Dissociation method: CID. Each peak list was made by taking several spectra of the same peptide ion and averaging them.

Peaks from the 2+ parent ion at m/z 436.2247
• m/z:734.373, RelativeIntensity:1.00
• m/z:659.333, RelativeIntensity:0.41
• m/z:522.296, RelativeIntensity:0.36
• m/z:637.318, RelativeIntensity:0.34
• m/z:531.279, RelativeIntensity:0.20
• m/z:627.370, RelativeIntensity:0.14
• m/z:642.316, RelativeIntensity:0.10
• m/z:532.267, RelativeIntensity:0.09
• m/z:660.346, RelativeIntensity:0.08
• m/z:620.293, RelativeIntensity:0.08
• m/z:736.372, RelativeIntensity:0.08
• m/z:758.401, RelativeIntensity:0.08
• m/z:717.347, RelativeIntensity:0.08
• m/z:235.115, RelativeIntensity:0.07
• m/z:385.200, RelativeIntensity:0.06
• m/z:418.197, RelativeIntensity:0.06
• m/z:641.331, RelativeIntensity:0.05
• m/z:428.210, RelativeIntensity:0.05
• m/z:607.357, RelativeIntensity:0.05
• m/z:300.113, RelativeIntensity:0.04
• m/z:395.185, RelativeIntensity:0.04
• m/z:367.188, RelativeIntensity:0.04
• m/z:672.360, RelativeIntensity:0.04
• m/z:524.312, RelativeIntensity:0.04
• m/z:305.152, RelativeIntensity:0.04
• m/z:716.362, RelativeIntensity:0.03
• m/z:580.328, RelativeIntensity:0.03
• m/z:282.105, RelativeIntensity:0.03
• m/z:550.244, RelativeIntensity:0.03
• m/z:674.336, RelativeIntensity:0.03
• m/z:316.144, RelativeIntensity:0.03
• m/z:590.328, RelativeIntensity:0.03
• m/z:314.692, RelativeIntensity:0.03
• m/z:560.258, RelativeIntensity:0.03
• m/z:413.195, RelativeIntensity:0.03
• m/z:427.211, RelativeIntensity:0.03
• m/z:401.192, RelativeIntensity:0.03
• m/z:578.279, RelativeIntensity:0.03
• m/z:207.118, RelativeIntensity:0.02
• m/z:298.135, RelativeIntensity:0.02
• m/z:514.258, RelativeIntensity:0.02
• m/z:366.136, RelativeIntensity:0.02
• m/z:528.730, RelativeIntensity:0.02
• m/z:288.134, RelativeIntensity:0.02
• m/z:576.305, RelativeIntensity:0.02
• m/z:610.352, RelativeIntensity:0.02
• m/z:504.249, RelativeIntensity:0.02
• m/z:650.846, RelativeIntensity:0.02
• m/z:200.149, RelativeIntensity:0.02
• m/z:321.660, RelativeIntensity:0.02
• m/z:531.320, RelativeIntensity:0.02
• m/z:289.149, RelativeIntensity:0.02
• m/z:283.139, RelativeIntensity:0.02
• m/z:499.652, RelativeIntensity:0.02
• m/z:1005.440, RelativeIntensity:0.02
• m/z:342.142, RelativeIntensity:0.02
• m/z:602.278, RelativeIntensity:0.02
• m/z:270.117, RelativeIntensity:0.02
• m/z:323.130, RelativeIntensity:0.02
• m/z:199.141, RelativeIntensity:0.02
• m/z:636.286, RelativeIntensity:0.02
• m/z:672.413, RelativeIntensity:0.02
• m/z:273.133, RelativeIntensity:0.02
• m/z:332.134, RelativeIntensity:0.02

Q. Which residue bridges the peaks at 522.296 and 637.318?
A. The peaks are 115.022 apart, matching aspartate (D) with residue mass 115.027.

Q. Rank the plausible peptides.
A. HPDSIFR
Confidence in the match: 98%
Next best: none

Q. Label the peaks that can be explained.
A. 734.373 is y6 | 522.296 is y4 | 637.318 is y5 | 620.293 is y5-NH3 | 717.347 is y6-NH3 | 235.115 is b2 | 300.113 is internal-PDS | 305.152 is y2-NH3 | 716.362 is y6-H2O | 282.105 is internal-PDS-H2O | 550.244 is b5 | 316.144 is internal-DSI | 560.258 is internal-PDSIF | 413.195 is internal-PDSI | 427.211 is precursor-H2O^2 | 207.118 is a2 | 298.135 is internal-DSI-H2O | 332.134 is b3-H2O

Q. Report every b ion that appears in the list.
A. b2 and b5.

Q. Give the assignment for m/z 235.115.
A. The peak at m/z 235.115 is assigned to b2, which represents the first 2 residues (HP), charge 1+.

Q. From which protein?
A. Methionine S-methyltransferase (MMT1, Q8W519), residues 117 to 123.